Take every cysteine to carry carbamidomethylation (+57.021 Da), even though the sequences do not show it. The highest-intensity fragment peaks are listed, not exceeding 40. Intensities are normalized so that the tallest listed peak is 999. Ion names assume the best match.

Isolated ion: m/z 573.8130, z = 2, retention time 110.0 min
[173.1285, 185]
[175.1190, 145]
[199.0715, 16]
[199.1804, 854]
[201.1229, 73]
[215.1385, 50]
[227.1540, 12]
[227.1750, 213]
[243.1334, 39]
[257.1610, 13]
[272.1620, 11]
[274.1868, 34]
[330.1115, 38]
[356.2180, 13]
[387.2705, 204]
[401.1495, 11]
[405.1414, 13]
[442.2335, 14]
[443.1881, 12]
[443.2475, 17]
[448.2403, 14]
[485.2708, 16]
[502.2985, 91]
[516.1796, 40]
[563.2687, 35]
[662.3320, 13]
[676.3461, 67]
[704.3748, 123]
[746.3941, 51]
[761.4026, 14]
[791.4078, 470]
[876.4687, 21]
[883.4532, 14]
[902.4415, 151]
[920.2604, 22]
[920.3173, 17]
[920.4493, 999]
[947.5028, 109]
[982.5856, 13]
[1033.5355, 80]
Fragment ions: y(1) 175.1190 | y(2) 274.1868 | y(3) 387.2705 | y(4) 502.2985 | y(6) 704.3748 | y(7) 791.4078 | y(8) 920.4493 | y(9) 1033.5355 | b(2) 227.1750 | b(3) 356.2180 | b(4) 443.2475 | y(2)-NH3 257.1610 | y(4)-NH3 485.2708 | y(8)-H2O 902.4415 | a(2) 199.1804 | int IE-CO 215.1385 | int IE 243.1334 | int SMAD 405.1414
Proposed peptide: LIESMADLVR
How sure: secure
Modified residues: none; Calculated mass: 1145.6114 Da; Explained intensity: 81%; Bonds covered: 8 of 9; Protein's organism: Bdellovibrio bacteriovorus; Neutral mass: 1145.611 Da
Further peaks fit a co-eluting peptide: SIASLIDDSVK, 2+, precursor 574.31. Ions: b(2) 201.1229 | b(3) 272.1620 | y(4) 448.2403 | y(5) 563.2687 | y(6) 676.3461 | y(8) 876.4687 | y(9) 947.5028

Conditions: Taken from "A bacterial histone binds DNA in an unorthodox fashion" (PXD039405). Sample conditions: organism: Bdellovibrio bacteriovorus; material: cells; extract: whole cell extract; method: Q Exactive, HCD, 120 min gradient. Proteolysis: trypsin. Fragmentation was carried out by HCD.